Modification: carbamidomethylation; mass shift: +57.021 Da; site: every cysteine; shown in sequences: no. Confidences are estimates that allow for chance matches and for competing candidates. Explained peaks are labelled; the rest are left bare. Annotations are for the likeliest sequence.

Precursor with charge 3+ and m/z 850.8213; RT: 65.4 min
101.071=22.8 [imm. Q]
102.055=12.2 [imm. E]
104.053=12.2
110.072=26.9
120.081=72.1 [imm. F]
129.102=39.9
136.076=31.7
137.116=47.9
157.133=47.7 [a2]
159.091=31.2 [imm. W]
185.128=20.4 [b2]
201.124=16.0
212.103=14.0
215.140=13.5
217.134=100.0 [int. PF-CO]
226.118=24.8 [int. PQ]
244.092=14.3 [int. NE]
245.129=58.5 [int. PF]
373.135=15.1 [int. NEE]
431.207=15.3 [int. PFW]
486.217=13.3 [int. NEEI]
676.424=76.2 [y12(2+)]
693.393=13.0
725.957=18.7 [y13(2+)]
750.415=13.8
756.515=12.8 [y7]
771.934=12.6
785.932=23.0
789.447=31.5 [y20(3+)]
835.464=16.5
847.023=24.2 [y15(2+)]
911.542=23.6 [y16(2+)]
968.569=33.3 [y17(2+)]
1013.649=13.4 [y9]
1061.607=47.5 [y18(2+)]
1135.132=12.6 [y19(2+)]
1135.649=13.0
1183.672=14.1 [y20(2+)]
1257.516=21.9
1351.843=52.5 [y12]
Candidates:
- ALPFWNEEIVPQIKEGKRVLIA: 0.90
Intensity explained: 72% | Backbone bonds with an ion: 10 of 21 | Precursor neutral mass: 2549.442 Da

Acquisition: The sample was taken from Homo sapiens. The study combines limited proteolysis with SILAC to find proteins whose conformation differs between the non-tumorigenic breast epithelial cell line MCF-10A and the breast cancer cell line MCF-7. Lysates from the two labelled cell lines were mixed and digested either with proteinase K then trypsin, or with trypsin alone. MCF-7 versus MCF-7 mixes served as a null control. Experimental condition: strain: MCF-7; material: cell lysate; method: SILAC, Q Exactive; silac pair: MCF-7 vs MCF-7 control. MS2 fragmentation method: HCD.